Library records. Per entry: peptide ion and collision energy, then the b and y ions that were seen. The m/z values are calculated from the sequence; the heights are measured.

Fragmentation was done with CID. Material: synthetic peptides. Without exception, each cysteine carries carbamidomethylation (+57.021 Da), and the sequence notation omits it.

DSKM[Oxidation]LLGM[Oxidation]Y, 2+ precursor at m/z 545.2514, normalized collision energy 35
* pico 704.365 intens. 100 "b6"
* pico 386.138 intens. 74 "y3"
* pico 454.714 intens. 41 "b8++"
* pico 499.222 intens. 28 "y4"
* pico 591.281 intens. 23 "b5"
* pico 908.422 intens. 22 "b8"
* pico 182.081 intens. 12 "y1"
* pico 329.117 intens. 11 "y2"
* pico 761.386 intens. 11 "b7"
* pico 759.342 intens. 6 "y6"
* pico 887.437 intens. 6 "y7"
* pico 444.222 intens. 5 "y7++"
* pico 487.738 intens. 5 "y8++"
* pico 478.197 intens. 4 "b4"
* pico 612.306 intens. 3 "y5"
* pico 203.066 intens. 2 "b2"
* pico 331.161 intens. 2 "b3"

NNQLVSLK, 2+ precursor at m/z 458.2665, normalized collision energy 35
* pico 347.229 intens. 100 "y3"
* pico 446.297 intens. 70 "y4"
* pico 687.440 intens. 48 "y6"
* pico 559.381 intens. 45 "y5"
* pico 569.304 intens. 34 "b5"
* pico 401.245 intens. 32 "y7++"
* pico 357.152 intens. 24 "b3"
* pico 229.093 intens. 20 "b2"
* pico 470.236 intens. 16 "b4"
* pico 147.113 intens. 15 "y1"
* pico 769.420 intens. 12 "b7"
* pico 260.197 intens. 11 "y2"
* pico 656.336 intens. 8 "b6"
* pico 801.483 intens. 7 "y7"
* pico 344.224 intens. 5 "y6++"

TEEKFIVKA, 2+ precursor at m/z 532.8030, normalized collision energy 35
* pico 847.456 intens. 100 "b7"
* pico 834.508 intens. 46 "y7"
* pico 488.235 intens. 33 "b4"
* pico 218.150 intens. 26 "y2"
* pico 231.098 intens. 26 "b2"
* pico 417.758 intens. 26 "y7++"
* pico 748.388 intens. 25 "b6"
* pico 577.371 intens. 20 "y5"
* pico 705.466 intens. 18 "y6"
* pico 317.218 intens. 12 "y3"
* pico 360.140 intens. 10 "b3"
* pico 430.302 intens. 8 "y4"
* pico 635.304 intens. 8 "b5"
* pico 482.279 intens. 3 "y8++"
* pico 318.155 intens. 2 "b5++"
* pico 353.237 intens. 2 "y6++"

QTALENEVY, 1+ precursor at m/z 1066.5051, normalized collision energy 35
* pico 885.431 intens. 100 "b8"
* pico 786.363 intens. 36 "b7"
* pico 543.277 intens. 13 "b5"
* pico 657.320 intens. 10 "b6"
* pico 766.362 intens. 10 "y6"
* pico 837.399 intens. 8 "y7"
* pico 524.235 intens. 5 "y4"
* pico 653.278 intens. 5 "y5"
* pico 414.235 intens. 3 "b4"

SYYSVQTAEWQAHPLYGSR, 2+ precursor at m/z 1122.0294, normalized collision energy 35
* pico 692.373 intens. 100 "y6"
* pico 1551.686 intens. 56 "b13"
* pico 829.373 intens. 41 "b7"
* pico 1214.607 intens. 36 "y10"
* pico 1414.686 intens. 29 "y12"
* pico 900.410 intens. 28 "b8"
* pico 1343.649 intens. 26 "y11"
* pico 1028.527 intens. 21 "y9"
* pico 1515.734 intens. 21 "y13"
* pico 1215.532 intens. 18 "b10"
* pico 1643.792 intens. 14 "y14"
* pico 996.982 intens. 12 "y17++"
* pico 1029.452 intens. 11 "b9"
* pico 915.450 intens. 9 "y16++"
* pico 482.236 intens. 6 "y4"
* pico 1924.886 intens. 6 "b16"
* pico 1761.823 intens. 5 "b15"
* pico 871.934 intens. 4 "y15++"
* pico 595.320 intens. 3 "y5"
* pico 758.371 intens. 3 "y13++"
* pico 600.266 intens. 2 "b5"
* pico 822.400 intens. 2 "y14++"
* pico 1034.974 intens. 2 "b18++"
* pico 1078.513 intens. 2 "y18++"
* pico 1829.893 intens. 2 "y16"
* pico 414.166 intens. 1 "b3"
* pico 501.198 intens. 1 "b4"
* pico 728.325 intens. 1 "b6"

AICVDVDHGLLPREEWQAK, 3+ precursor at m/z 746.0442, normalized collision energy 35
* pico 1026.502 intens. 100 "y17++"
* pico 896.952 intens. 91 "y15++"
* pico 946.474 intens. 78 "y7"
* pico 732.391 intens. 34 "y12++"
* pico 839.439 intens. 33 "y14++"
* pico 790.373 intens. 23 "y6"
* pico 663.862 intens. 14 "y11++"
* pico 345.159 intens. 9 "b3"
* pico 1045.510 intens. 9 "b18++"
* pico 578.809 intens. 8 "y9++"
* pico 852.922 intens. 6 "b15++"
* pico 1009.991 intens. 6 "b17++"
* pico 522.267 intens. 5 "y8++"
* pico 532.288 intens. 5 "y4"
* pico 723.880 intens. 5 "b13++"
* pico 559.254 intens. 3 "b5"
* pico 635.351 intens. 3 "y10++"
* pico 788.401 intens. 3 "b14++"
* pico 910.409 intens. 3 "b8"
* pico 945.962 intens. 3 "b16++"
* pico 1043.527 intens. 3 "y8"
* pico 1080.514 intens. 3 "b10"
* pico 1193.598 intens. 3 "b11"
* pico 346.208 intens. 2 "y3"
* pico 444.228 intens. 2 "b4"
* pico 658.323 intens. 2 "b6"
* pico 661.330 intens. 2 "y5"
* pico 773.350 intens. 2 "b7"

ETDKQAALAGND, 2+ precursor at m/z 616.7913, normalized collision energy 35
* pico 857.436 intens. 100 "b8"
* pico 376.146 intens. 68 "y4"
* pico 928.473 intens. 67 "b9"
* pico 489.230 intens. 46 "y5"
* pico 744.352 intens. 40 "b7"
* pico 560.267 intens. 36 "y6"
* pico 305.109 intens. 32 "y3"
* pico 550.273 intens. 31 "b11++"
* pico 464.740 intens. 18 "b9++"
* pico 673.315 intens. 17 "b6"
* pico 552.270 intens. 14 "y11++"
* pico 248.088 intens. 13 "y2"
* pico 602.278 intens. 13 "b5"
* pico 985.495 intens. 11 "b10"
* pico 501.746 intens. 9 "y10++"
* pico 631.305 intens. 9 "y7"
* pico 231.098 intens. 8 "b2"
* pico 474.219 intens. 8 "b4"
* pico 759.363 intens. 8 "y8"
* pico 429.222 intens. 7 "b8++"
* pico 1002.485 intens. 5 "y10"
* pico 887.458 intens. 4 "y9"
* pico 493.251 intens. 3 "b10++"
* pico 444.233 intens. 2 "y9++"
* pico 1103.533 intens. 2 "y11"
* pico 346.124 intens. 1 "b3"

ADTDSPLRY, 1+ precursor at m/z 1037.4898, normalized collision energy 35
* pico 635.351 intens. 100 "y5"
* pico 851.426 intens. 88 "y7"
* pico 856.416 intens. 7 "b8"
* pico 548.319 intens. 4 "y4"
* pico 750.378 intens. 1 "y6"